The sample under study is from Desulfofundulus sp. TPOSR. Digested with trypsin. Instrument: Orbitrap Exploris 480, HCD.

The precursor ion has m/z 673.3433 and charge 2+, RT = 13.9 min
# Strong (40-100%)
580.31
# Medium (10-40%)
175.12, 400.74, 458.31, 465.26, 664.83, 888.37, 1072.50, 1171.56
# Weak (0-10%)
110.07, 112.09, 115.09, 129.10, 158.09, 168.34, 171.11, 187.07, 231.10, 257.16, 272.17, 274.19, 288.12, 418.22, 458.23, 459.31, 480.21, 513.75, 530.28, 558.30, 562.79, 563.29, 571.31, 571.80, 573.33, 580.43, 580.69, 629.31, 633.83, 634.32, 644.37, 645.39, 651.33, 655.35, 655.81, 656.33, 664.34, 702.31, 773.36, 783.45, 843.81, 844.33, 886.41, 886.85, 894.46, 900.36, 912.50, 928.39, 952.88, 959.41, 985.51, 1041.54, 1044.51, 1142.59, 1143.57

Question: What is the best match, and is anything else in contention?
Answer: {"ADTEERADALVR": "99%"}

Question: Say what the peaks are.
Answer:
112.09 → R-NH3 immonium
158.09 → y1-NH3
175.12 → y1
187.07 → b2
231.10 → int. TE
257.16 → y2-NH3
274.19 → y2
288.12 → b3
400.74 → y7^2+
458.31 → y4
465.26 → y8^2+
480.21 → b9^2+
571.80 → y10-NH3^2+
573.33 → y5
580.31 → y10^2+
629.31 → y11-NH3^2+
644.37 → y6
664.34 → p-H2O^2+
664.83 → p-NH3^2+
702.31 → b6
783.45 → y7-NH3
888.37 → b8
912.50 → y8-NH3
959.41 → b9
1041.54 → y9-NH3
1044.51 → a10
1072.50 → b10
1142.59 → y10-NH3
1143.57 → a11
1171.56 → b11

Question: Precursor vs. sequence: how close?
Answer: +6.5 ppm, based on a calculated m/z of 673.3390.

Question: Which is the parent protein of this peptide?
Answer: Inosine-5'-monophosphate dehydrogenase (guaB, A0A1M6CIL3, Desulfofundulus thermosubterraneus), residues 229 to 240.

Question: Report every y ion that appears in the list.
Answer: y1, y2, y4, y5, y6, y7, y8 and y10.